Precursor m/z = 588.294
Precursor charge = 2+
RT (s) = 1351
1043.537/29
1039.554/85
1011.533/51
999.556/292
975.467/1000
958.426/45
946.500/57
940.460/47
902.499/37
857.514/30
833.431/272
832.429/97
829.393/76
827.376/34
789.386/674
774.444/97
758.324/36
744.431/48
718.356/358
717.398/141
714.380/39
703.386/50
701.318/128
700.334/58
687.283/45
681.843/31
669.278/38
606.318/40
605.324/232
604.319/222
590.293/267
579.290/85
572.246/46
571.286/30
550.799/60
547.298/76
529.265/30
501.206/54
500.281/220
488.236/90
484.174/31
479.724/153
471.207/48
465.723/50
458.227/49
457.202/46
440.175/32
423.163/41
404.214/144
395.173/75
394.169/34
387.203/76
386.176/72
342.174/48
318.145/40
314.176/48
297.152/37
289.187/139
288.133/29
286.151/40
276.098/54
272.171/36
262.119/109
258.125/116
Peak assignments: 258.125: internal WA, 289.187: y3, 387.203: b3, 404.214: y4, 479.724: y8-NH3++, 488.236: y8++, 501.206: internal AQWD, 529.265: y9-NH3++, 579.290: precursor-H2O++, 590.293: y5, 700.334: y6-H2O, 701.318: y6-NH3, 718.356: y6, 789.386: y7, 975.467: y8
Match: TVWAQWDAAK (secure, 99%)
PTMs: none
Intensity explained: 49%
Bonds covered: 6 of 9
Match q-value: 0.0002
Measured neutral mass: 1174.573 Da
Likely interfering peptide: GGNLDLGPFQR, charge 2, m/z 587.31; its peaks: 342.174: b4, 457.202: b5, 547.298: y4, 604.319: y5, 832.429: y7

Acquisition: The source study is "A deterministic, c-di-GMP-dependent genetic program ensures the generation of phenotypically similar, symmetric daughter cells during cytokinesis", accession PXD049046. Organism of origin: Myxococcus xanthus. Recorded for this sample: material: cells; treatment: biotin 100 µM and cephalexin 35 µg/ml; time: 4 h; medium: 1% CTT liquid medium; extract: streptavidin enrichment of biotinylated proteins, on-bead tryptic digest. Cleaved with trypsin. Recorded with HCD fragmentation (instrument: Orbitrap Exploris 480).